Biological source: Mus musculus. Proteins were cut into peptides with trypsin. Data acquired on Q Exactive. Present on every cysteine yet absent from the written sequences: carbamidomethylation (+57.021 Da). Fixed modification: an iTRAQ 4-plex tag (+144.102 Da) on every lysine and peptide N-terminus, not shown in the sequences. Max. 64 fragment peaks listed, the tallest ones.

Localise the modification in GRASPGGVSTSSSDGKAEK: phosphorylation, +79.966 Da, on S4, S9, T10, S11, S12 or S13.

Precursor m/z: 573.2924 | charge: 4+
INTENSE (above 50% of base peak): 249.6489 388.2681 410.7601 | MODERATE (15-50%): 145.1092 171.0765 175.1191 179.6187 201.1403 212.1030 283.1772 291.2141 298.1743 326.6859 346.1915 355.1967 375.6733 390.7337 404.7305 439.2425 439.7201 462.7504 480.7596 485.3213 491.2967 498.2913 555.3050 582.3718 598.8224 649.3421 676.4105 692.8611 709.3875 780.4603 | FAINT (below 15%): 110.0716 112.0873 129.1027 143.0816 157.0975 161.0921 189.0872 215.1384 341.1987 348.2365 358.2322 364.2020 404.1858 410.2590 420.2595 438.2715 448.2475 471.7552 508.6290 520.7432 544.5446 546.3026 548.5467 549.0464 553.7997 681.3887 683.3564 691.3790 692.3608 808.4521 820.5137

The fragment evidence, b6^2+ at 375.6733, b7^2+ at 404.1858 and y11^2+ at 692.8611, agrees with S4 but not with S9. A modification at S4 accounts for b6^2+ at 375.6733, y10^2+ at 649.3421 and y11^2+ at 692.8611, whereas one at T10 does not. On the basis of y9^2+ at 598.8224, y10^2+ at 649.3421 and y11^2+ at 692.8611, the site that fits is S4, not S11. Modification site S4, peptide GRAS(ph)PGGVSTSSSDGKAEK.

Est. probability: 99%
Fragment matches: 291.2141 is y1, 420.2595 is y2, 491.2967 is y3, 820.5137 is y5, 410.7601 is y5^2+, 555.3050 is y8^2+, 598.8224 is y9^2+, 649.3421 is y10^2+, 692.8611 is y11^2+, 358.2322 is b2, 179.6187 is b2^2+, 215.1384 is b3^2+, 375.6733 is b6^2+, 404.1858 is b7^2+, 546.3026 is y8-18^2+, 498.2913 is b4-98, 249.6489 is b4-98^2+, 298.1743 is b5-98^2+, 326.6859 is b6-98^2+, 709.3875 is b7-98, 355.1967 is b7-98^2+, 808.4521 is b8-98, 404.7305 is b8-98^2+, 448.2475 is b9-98^2+, 129.1027 is internal GV-28, 157.0975 is internal GV, 161.0921 is internal ST-28, 171.0765 is internal ST-18, 189.0872 is internal ST, 212.1030 is internal PGG, 112.0873 is Imm-R-17, 145.1092 is intact tag